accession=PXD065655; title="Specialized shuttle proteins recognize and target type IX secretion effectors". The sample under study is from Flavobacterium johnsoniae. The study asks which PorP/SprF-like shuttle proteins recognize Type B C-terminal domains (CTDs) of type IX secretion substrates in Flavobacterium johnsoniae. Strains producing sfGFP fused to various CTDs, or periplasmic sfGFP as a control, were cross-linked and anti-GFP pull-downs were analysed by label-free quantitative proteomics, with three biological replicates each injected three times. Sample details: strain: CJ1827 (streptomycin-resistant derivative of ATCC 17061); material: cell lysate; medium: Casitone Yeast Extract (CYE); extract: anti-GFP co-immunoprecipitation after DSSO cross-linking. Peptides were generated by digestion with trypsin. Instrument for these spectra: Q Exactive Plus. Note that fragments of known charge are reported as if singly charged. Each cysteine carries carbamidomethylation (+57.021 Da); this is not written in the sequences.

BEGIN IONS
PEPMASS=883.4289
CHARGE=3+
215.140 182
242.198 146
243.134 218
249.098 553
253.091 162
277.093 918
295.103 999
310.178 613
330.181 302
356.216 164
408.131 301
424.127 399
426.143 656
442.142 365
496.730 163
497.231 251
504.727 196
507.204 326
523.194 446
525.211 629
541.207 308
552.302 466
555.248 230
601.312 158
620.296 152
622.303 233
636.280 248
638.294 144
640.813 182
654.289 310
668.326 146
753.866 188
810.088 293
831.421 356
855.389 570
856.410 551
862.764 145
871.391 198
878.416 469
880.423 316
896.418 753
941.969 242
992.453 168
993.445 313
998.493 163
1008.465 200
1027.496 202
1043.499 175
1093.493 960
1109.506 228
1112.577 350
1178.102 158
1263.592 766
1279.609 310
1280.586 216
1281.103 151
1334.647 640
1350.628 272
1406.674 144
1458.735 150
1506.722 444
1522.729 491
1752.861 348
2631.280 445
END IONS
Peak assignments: 310.178 y2+ +YK; 552.302 y4+ +EL; 855.389 y7+ +GMD; 992.453 y8+ +H; 496.730 y8++; 1093.493 y9+ +T; 1263.592 y11+ +GI; 1334.647 y12+ +A; 1506.722 y14+ +TA; 753.866 y14++; 1752.861 y16+ +FV; 295.103 b2+ +[Acetyl]-DH; 442.142 b3+ +M[Oxidation]; 541.207 b4+ +V; 654.289 b5+ +L; 896.418 b7+ +LE; 1043.499 b8+ +F; 622.303 b10++ +VT; 277.093 b2-H2O+; 424.127 b3-H2O+; 523.194 b4-H2O+; 636.280 b5-H2O+; 878.416 b7-H2O+; 215.140 internal IT; 243.134 internal LE; 356.216 internal LLE
Interpretation: [Acetyl]-DHM[Oxidation]VLLEFVTAAGITHGMDELYK - highly likely
Modifications: acetylation on the N-terminus and oxidation on M3 | Formula: C118H182N28O37S2 | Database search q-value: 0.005 | Protein's organism: Aequorea victoria | Stretches of unproven order: D1-H2, L6-E7, G13-I14, G17-D19, E20-L21, Y22-K23